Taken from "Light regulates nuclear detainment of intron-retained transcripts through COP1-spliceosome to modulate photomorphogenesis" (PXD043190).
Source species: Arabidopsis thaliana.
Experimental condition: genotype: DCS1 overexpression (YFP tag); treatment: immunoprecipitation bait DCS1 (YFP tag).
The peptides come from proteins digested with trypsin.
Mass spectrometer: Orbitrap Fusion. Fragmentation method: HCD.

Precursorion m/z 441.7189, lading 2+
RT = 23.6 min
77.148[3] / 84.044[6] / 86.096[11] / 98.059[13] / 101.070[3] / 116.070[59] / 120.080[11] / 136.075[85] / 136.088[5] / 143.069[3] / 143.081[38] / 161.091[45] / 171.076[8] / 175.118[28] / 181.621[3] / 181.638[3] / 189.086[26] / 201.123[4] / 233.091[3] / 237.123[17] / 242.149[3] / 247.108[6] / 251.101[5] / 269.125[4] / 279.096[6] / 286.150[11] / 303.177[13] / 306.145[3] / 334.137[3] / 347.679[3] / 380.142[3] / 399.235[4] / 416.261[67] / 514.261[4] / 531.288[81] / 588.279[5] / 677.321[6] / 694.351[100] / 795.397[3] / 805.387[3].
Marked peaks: 175.12 y1 +R | 303.18 y2 +Q | 416.26 y3 +L | 531.29 y4 +D | 694.35 y5 +Y | 347.68 y5²⁺ | 795.40 y6 +T | 189.09 b2 +ST | 286.15 y2-NH3 | 399.24 y3-NH3 | 514.26 y4-NH3 | 677.32 y5-NH3 | 171.08 b2-H2O | 334.14 b3-H2O | 161.09 a2 | 242.15 LQ internal | 251.10 YD-CO internal | 279.10 YD internal | 380.14 TYD internal | 84.04 imm. Q-NH3 | 86.10 imm. L/I | 101.07 imm. Q | 136.08 imm. Y
Sequences that fit:
- STYDLQR: 0.99
Chemical formula: C37H59N11O14
Calculated mass: 881.4243 Da
Mass error: -1.2 ppm
Matched intensity: 74%
Backbone bonds with an ion: 6 of 6
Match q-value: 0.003
Precursor neutral mass: 881.423 Da
Peptide ends: one end was not made by the enzyme
Residues whose order the peaks leave open: none